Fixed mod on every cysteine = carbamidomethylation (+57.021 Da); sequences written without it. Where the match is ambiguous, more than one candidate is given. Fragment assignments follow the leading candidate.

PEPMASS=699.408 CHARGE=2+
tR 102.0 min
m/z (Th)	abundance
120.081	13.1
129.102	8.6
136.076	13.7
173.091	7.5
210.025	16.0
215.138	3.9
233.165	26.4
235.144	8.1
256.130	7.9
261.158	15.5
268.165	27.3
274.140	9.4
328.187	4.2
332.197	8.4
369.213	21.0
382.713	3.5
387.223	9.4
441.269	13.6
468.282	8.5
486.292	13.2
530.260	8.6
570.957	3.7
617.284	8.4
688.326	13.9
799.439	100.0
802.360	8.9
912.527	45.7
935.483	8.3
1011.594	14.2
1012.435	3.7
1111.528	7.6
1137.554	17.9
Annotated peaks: y1-H2O at 129.10; b2 at 173.09; int(TL) at 215.14; b3-H2O at 256.13; b3 at 274.14; b4-H2O at 369.21; b4 at 387.22; b5-H2O at 468.28; b5 at 486.29; y7 at 799.44; y8 at 912.53; y9 at 1011.59
Matches:
1. TATLVLPVGENRK, 0.45
2. TATLVIPVGENRK, 0.45
The sequence fits with Ile and with Leu.
Measured neutral mass: 1396.801 Da

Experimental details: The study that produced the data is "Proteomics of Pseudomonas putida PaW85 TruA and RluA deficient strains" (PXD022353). Sample: Pseudomonas putida KT2440. Sample details: strain: PaW85 (KT2440 isogenic); material: whole cells; genotype: wild type; medium: M9 glucose + casamino acids; time: mid-log phase. Peptides were produced with trypsin as the protease. Measured on LTQ Orbitrap XL.